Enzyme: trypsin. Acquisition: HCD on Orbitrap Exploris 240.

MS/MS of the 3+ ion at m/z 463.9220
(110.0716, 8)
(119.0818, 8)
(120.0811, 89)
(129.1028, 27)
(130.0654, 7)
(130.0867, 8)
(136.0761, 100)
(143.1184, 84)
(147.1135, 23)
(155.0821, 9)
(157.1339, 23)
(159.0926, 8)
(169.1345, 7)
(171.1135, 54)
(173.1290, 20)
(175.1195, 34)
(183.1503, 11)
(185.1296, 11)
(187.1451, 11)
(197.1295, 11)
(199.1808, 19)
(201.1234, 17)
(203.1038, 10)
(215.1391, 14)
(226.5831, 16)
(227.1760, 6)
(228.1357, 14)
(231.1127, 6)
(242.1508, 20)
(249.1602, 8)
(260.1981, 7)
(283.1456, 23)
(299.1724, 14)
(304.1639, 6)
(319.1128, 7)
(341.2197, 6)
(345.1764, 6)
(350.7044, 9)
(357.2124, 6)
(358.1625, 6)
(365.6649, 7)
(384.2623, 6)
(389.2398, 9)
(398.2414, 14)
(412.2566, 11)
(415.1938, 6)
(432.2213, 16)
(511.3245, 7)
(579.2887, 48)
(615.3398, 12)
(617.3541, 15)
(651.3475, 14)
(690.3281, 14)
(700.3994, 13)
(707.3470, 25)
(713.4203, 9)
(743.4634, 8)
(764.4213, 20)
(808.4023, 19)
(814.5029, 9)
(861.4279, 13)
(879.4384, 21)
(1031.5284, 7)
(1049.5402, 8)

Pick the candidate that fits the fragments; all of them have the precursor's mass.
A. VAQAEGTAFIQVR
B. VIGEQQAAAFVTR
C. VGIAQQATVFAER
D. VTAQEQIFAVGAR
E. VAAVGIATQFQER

Answer: E (VAAVGIATQFQER). Looking at matched b and y ions, we get 3 for A, 1 for B, 4 for C, 2 for D and 13 for E.

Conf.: firm, 99%
Labelled peaks: 120.0811 = immonium F; 143.1184 = a(2); 157.1339 = int. IA-CO; 171.1135 = b(2); 175.1195 = y(1); 185.1296 = int. IA; 228.1357 = int. AVG; 242.1508 = b(3); 299.1724 = int. AAVG; 304.1639 = y(2); 341.2197 = b(4); 345.1764 = y(5)-H2O++; 398.2414 = b(5); 415.1938 = y(3)-NH3; 432.2213 = y(3); 511.3245 = b(6); 579.2887 = y(4); 690.3281 = y(5)-NH3; 707.3470 = y(5); 808.4023 = y(6); 861.4279 = y(7)-H2O; 879.4384 = y(7); 1031.5284 = y(9)-H2O; 1049.5402 = y(9)